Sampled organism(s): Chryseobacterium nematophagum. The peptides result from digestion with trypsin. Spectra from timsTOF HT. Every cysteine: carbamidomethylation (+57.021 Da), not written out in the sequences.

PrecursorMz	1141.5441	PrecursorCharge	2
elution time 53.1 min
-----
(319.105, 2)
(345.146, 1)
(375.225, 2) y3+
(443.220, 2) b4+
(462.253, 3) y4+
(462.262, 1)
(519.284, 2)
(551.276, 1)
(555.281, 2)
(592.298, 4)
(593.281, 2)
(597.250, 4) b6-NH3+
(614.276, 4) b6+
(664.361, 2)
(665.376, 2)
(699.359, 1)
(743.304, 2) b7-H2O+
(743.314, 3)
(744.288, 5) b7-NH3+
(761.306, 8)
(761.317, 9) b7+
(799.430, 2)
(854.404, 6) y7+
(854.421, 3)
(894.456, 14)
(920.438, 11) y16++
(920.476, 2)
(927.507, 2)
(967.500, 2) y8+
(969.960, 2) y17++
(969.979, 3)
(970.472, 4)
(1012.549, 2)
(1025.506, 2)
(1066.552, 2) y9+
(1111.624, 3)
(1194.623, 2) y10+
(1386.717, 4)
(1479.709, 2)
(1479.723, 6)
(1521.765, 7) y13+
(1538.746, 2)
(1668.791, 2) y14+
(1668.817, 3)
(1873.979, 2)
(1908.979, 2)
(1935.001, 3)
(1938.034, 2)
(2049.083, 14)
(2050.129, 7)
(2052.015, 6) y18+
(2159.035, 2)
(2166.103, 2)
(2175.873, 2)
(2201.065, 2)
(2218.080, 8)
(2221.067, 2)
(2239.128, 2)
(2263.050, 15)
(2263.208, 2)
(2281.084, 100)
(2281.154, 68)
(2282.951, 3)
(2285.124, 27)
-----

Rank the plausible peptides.
1. DDLVGNM[Oxidation]PTEQVINFMSVEK	0.99

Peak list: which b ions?
b4, b6 and b7.

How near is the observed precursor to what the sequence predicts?
The deviation from the calculated m/z of 1141.5376 is +5.7 ppm.